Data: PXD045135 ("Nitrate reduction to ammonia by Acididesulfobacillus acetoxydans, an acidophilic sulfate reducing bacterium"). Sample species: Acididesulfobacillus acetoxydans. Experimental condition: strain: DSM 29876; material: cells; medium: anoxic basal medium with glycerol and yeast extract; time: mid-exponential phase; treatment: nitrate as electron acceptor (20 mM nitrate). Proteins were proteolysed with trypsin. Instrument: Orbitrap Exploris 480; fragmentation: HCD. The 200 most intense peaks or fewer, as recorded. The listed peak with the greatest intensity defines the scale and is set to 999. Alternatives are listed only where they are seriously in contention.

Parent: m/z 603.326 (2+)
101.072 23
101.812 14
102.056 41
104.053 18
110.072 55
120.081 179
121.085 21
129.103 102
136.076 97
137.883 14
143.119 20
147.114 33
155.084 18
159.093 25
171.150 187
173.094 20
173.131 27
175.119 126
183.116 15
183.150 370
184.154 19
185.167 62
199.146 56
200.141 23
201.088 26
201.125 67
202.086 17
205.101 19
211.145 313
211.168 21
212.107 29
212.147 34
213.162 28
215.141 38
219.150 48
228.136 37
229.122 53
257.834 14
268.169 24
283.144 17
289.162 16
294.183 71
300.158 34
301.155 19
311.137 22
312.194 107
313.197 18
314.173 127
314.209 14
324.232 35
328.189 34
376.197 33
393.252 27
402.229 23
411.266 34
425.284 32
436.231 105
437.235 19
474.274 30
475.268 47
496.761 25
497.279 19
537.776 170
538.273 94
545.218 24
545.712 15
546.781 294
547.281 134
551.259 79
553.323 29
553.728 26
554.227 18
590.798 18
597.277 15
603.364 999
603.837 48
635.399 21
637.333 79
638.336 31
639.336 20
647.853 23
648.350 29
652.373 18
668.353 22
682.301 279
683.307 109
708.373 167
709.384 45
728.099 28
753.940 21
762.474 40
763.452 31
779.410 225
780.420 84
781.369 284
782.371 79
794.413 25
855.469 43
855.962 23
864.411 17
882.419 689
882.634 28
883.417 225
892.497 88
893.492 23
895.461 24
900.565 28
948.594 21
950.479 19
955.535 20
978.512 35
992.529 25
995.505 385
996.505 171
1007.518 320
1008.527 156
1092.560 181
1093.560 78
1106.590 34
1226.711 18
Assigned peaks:
m/z 175.119: y1 +R
m/z 289.162: y2 +N
m/z 436.231: y3 +F
m/z 551.259: y4 +D
m/z 682.301: y5 +M
m/z 781.369: y6 +V
m/z 882.419: y7 +T
m/z 995.505: y8 +L
m/z 1092.560: y9 +P
m/z 546.781: y9^2+
m/z 211.145: b2 +IP
m/z 324.232: b3 +L
m/z 864.411: y7-H2O
m/z 537.776: y9-H2O^2+
m/z 183.150: a2
m/z 173.131: TV-CO internal
m/z 201.125: TV internal
m/z 215.141: LT internal
m/z 294.183: PLT-H2O internal
m/z 312.194: PLT internal
m/z 314.209: LTV internal
m/z 104.053: imm(M)
m/z 120.081: imm(F)
m/z 121.085: imm(F) 13C
m/z 184.154: a2 13C
m/z 212.147: b2 13C
m/z 313.197: PLT internal 13C
m/z 437.235: y3 13C
m/z 538.273: y9-H2O^2+ 13C
m/z 547.281: y9^2+ 13C
m/z 683.307: y5 13C
m/z 782.371: y6 13C
m/z 883.417: y7 13C
m/z 996.505: y8 13C
m/z 1093.560: y9 13C
Likeliest peptide: IPLTVMDFNR, almost certain
PTMs: none; Calculated mass: 1204.6274 Da; Bonds covered: 9 of 9; Species: Acididesulfobacillus acetoxydans; Neutral mass: 1204.637 Da
Likely also present: VVDLAAYVAER (2+), giving b2 199.146, b3 314.173, y5 637.333, y6 708.373, y7 779.410, y8 892.497, y9 1007.518, y10 1106.590